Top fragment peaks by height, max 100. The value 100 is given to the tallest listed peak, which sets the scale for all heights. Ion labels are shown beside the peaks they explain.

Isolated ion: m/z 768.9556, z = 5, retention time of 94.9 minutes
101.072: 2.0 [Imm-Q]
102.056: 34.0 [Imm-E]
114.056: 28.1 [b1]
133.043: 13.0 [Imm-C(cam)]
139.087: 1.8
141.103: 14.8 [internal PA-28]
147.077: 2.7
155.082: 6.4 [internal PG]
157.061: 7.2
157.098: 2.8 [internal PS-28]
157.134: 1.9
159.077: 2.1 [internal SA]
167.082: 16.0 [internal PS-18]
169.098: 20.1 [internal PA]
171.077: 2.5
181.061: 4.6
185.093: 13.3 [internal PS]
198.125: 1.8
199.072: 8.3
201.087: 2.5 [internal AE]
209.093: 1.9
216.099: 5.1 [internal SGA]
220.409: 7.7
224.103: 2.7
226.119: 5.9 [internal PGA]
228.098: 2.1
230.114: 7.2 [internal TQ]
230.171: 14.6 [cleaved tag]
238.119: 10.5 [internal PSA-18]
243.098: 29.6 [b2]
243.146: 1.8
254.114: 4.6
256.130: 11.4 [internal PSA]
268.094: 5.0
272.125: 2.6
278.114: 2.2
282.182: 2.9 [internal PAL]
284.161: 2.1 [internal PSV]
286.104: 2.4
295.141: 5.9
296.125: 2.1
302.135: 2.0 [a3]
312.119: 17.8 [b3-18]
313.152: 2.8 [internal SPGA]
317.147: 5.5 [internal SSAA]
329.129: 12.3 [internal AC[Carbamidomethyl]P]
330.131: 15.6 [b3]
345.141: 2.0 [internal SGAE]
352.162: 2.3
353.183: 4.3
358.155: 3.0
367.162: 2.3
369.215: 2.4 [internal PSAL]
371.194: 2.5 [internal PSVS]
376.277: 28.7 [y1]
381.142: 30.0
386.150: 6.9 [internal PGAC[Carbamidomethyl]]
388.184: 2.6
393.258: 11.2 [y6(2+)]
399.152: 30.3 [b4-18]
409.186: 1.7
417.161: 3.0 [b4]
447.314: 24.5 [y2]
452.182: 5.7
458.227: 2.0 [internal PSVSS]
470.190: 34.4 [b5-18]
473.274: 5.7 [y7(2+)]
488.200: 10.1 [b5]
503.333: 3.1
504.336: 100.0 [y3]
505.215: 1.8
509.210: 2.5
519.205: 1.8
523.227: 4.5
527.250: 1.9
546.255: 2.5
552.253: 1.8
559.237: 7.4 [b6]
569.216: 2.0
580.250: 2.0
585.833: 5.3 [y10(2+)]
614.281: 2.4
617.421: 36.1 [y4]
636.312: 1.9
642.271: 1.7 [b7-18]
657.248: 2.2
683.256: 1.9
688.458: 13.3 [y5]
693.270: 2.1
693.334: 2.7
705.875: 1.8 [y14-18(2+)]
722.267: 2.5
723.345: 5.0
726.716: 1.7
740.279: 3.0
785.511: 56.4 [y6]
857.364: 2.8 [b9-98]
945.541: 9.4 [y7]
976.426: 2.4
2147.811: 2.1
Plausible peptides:
- [Acetyl]-AESSAATQS[Phospho]PSVSSSSSGAEPSALGGGGGSPGAC[Carbamidomethyl]PALGAK[TMT6plex] 60%
- [Acetyl]-AESSAATQSPSVSSSSSGAEPSALGGGGGS[Phospho]PGAC[Carbamidomethyl]PALGAK[TMT6plex] 10%
- [Acetyl]-AESSAAT[Phospho]QSPSVSSSSSGAEPSALGGGGGSPGAC[Carbamidomethyl]PALGAK[TMT6plex] 10%
- another sequence or form 20%
Same sequence; the site is what is uncertain.

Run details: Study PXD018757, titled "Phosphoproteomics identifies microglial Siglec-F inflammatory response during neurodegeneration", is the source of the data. The sample analysed here came from Mus musculus. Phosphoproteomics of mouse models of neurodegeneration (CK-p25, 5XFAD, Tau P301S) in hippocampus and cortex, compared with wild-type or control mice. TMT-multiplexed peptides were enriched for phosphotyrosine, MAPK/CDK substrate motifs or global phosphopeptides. enzyme=trypsin. Tandem mass spectra were obtained by HCD.